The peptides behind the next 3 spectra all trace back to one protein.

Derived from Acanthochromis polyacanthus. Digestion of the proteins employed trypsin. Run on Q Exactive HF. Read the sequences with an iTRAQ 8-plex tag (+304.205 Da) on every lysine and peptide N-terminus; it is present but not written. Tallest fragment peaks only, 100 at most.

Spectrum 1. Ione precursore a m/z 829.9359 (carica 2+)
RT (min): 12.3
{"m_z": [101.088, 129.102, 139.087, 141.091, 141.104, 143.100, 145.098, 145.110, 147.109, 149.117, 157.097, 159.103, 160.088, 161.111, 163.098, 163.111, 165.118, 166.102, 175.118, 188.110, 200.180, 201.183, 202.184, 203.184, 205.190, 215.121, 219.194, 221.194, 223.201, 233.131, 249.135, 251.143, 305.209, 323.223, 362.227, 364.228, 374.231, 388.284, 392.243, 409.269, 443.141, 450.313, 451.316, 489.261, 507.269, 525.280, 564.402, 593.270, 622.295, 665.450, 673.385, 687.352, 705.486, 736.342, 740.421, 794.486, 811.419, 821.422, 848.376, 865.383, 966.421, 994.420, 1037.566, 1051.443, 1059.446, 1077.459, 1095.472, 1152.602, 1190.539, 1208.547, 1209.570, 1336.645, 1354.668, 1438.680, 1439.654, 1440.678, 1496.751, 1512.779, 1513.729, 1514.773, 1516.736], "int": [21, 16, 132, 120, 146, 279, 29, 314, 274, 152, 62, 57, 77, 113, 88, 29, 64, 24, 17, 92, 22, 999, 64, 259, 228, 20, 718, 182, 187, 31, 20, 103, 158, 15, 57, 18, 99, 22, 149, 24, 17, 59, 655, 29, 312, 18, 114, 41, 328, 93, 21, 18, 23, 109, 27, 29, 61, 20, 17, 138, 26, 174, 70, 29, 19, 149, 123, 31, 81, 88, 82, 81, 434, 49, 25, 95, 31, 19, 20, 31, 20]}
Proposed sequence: SDDNEETIK
Assignment confidence: 99%
Interpreted peaks: 305.209 -> tag ion; 392.243 -> b1; 451.316 -> y1; 489.261 -> b2-18; 507.269 -> b2; 564.402 -> y2; 622.295 -> b3; 665.450 -> y3; 736.342 -> b4; 794.486 -> y4; 821.422 -> parent-17^2; 865.383 -> b5; 966.421 -> a6; 994.420 -> b6; 1037.566 -> y6; 1077.459 -> b7-18; 1095.472 -> b7; 1152.602 -> y7; 1190.539 -> b8-18; 1208.547 -> b8

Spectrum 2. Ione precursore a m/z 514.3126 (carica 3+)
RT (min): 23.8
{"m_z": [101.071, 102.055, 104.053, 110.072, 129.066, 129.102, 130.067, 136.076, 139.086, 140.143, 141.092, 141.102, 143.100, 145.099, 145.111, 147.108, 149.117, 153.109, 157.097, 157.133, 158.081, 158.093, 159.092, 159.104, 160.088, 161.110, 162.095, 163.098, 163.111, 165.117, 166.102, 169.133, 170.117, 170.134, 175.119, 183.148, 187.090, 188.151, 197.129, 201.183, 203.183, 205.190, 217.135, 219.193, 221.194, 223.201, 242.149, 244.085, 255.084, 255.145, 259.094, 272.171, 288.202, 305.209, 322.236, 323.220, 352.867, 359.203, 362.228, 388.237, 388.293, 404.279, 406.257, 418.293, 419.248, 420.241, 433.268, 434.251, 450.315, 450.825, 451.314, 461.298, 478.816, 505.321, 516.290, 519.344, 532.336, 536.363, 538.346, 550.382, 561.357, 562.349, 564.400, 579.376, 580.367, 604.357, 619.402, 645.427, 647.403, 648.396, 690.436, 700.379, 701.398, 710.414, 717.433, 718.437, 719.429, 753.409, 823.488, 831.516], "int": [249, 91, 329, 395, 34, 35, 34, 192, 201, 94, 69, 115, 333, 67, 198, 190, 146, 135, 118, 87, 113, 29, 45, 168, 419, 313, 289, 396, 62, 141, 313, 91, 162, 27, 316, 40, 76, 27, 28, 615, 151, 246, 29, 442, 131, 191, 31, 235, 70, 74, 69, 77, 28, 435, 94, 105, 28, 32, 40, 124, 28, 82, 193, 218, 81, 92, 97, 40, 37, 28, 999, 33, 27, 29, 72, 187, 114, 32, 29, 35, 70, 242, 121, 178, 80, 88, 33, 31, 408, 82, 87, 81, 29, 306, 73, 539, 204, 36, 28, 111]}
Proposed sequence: TLQAIMQK
Assignment confidence: 90%
Interpreted peaks: 101.071 -> immonium Q; 104.053 -> immonium M; 305.209 -> tag ion; 406.257 -> b1; 451.314 -> y1; 519.344 -> b2; 562.349 -> y2-17; 579.376 -> y2; 619.402 -> a3; 647.403 -> b3; 710.414 -> y3; 718.437 -> b4; 823.488 -> y4; 831.516 -> b5

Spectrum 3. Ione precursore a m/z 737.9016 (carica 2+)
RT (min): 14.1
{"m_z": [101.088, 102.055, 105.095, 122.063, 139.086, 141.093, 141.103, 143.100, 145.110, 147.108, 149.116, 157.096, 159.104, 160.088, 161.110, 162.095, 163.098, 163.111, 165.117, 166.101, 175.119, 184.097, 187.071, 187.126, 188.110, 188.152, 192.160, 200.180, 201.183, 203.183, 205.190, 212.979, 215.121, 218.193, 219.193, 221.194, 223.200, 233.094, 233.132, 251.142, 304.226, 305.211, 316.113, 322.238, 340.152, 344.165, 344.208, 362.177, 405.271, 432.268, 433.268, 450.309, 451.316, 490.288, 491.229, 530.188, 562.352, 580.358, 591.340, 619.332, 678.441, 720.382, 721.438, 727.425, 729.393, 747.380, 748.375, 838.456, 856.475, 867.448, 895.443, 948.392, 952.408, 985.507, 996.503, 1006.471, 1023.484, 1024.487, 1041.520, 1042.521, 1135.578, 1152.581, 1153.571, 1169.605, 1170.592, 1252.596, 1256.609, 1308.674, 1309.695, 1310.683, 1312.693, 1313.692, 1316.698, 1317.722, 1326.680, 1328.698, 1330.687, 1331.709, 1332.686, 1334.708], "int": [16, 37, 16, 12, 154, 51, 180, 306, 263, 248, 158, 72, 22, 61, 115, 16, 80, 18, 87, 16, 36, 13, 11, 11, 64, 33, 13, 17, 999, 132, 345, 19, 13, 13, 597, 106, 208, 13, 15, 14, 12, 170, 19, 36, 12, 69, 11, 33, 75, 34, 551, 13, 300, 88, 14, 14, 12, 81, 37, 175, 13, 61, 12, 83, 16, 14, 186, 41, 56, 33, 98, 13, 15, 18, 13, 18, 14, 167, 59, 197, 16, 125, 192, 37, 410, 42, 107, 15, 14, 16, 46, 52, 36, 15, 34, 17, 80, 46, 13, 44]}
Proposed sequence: QGEEFEK
Assignment confidence: 99%
Interpreted peaks: 102.055 -> immonium E; 305.211 -> tag ion; 316.113 -> internal-GEE; 405.271 -> a1; 433.268 -> b1; 451.316 -> y1; 490.288 -> b2; 562.352 -> y2-18; 580.358 -> y2; 591.340 -> a3; 619.332 -> b3; 720.382 -> a4; 727.425 -> y3; 729.393 -> parent-17^2; 748.375 -> b4; 838.456 -> y4-18; 856.475 -> y4; 867.448 -> a5; 895.443 -> b5; 985.507 -> y5; 1006.471 -> b6-18; 1024.487 -> b6; 1042.521 -> y6

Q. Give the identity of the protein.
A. Adenylate kinase isoenzyme 1 (AK1, A0A3Q1HW42).

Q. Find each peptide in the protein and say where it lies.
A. TLQAIMQK (56-63), QGEEFEK (101-107), SDDNEETIK (139-147).

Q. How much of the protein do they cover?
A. Covered residues: 24/193 (12%).